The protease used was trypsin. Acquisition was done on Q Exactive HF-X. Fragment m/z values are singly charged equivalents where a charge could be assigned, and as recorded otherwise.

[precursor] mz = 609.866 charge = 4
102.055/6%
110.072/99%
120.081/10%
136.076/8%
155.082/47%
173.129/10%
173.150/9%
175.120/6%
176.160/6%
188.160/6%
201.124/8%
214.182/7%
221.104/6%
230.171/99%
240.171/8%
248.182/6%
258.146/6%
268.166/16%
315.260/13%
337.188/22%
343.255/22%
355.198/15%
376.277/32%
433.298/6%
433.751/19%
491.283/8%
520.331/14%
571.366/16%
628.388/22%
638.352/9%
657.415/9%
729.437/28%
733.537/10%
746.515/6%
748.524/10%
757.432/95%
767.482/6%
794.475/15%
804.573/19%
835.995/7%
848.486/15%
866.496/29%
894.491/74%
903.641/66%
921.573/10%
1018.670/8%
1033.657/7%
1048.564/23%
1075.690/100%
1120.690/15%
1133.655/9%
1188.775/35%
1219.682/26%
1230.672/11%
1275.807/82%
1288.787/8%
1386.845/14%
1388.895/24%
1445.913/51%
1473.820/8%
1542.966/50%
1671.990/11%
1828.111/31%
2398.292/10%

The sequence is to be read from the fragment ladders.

The precursor ion (m/z 609.866, charge 4+) has a neutral mass of 2435.435 Da.

y ions, from the C-terminus, starting at water plus a proton (19.018):
y1 376.277: +357.259 = K(+229.16)
y2 733.537: +357.260 = K(+229.16)
y3 804.573: +71.036 = A
y4 903.641: +99.068 = V
y5 1018.670: +115.029 = D
y6 1075.690: +57.020 = G
y7 1188.775: +113.085 = L/I
y8 1275.807: +87.032 = S
y9 1388.895: +113.088 = L/I
y10 1445.913: +57.018 = G
y11 1542.966: +97.053 = P
Difference between MH+ and the last y ion: 893.48 = a stretch that the mass alone does not identify

b series, N-terminal end first, starting from the mass of a proton (1.007):
b1 343.255: +342.248 = L/I with the terminal +229.16
b? 571.366: +228.111 = tentatively D + L/I, or E + V, or M + P, order unknown
b? 628.388: +57.022 = G
b? 757.432: +129.044 = E
b? 894.491: +137.059 = H
b? 1048.564: +154.073 = tentatively G + P, order unknown

The steps fix (+229.16)-L[228.111 Da]GEHPGLSLGDVAK(+229.16)K(+229.16), where a mass stands for residues that they leave open. Each L may be isoleucine.

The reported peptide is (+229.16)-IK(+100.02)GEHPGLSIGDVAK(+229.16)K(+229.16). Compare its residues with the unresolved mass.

K(+100.02) weighs 228.111, for the gap of 228.111.
Whole peptide: calculated 2435.436 Da, measured 2435.435.

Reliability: 90%
Identified fragments:
ion	m/z
Imm-E	102.06
Imm-H	110.07
internal PG	155.08
internal LS-CO	173.13
internal LS	201.12
whole tag	230.17
internal GLS	258.15
internal PGL	268.17
a1	315.26
b1	343.26
internal PGLS	355.20
y1	376.28
b2	571.37
b3	628.39
a4	729.44
y2	733.54
b4	757.43
y3	804.57
a5	866.50
b5	894.49
y4	903.64
y5	1018.67
b7	1048.56
y6	1075.69
y7	1188.78
b9-H2O	1230.67
y8	1275.81
y9	1388.90
y10	1445.91
y11	1542.97